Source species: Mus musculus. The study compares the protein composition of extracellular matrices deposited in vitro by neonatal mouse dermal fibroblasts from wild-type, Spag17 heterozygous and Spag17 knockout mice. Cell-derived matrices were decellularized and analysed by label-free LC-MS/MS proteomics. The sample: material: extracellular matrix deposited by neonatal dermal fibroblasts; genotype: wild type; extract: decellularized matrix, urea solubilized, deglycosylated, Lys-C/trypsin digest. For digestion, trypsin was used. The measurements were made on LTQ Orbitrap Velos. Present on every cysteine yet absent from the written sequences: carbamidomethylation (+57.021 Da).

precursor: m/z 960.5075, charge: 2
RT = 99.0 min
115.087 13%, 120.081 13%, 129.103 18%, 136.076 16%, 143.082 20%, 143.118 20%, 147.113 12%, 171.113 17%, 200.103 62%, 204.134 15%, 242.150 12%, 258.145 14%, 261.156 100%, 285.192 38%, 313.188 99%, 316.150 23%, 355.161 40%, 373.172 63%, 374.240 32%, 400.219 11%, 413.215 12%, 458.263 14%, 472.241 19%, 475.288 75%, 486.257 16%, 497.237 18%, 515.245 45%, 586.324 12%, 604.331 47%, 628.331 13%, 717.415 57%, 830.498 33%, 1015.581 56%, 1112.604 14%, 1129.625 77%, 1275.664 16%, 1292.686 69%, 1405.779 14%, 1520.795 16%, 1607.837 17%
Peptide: (+43.01)-VGLSDLYNGQILETIGGK
Conf.: 0.85
Calculated mass: 1919.0000 Da
Matched intensity: 93%
Bond coverage: 16 of 17
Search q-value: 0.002
Protein: Periostin (Postn, Q62009)
Protein's organism: Mus musculus
Labelled peaks:
115.09  a1+
129.10  y1-H2O+
136.08  immonium Y
143.08  b1+
143.12  internal GL-CO
147.11  y1+
171.11  internal GL
200.10  b2+
204.13  y2+
242.15  internal QI
258.15  internal GLS
261.16  y3+
285.19  a3+
313.19  b3+
316.15  internal LSD
373.17  internal GLSD
374.24  y4+
400.22  b4+
413.22  internal NGQI
458.26  y5-NH3+
475.29  y5+
497.24  b5-H2O+
515.25  b5+
586.32  y6-H2O+
604.33  y6+
628.33  b6+
717.42  y7+
830.50  y8+
1015.58  y10+
1112.60  y11-NH3+
1129.63  y11+
1275.66  y12-NH3+
1292.69  y12+
1405.78  y13+
1520.80  y14+
1607.84  y15+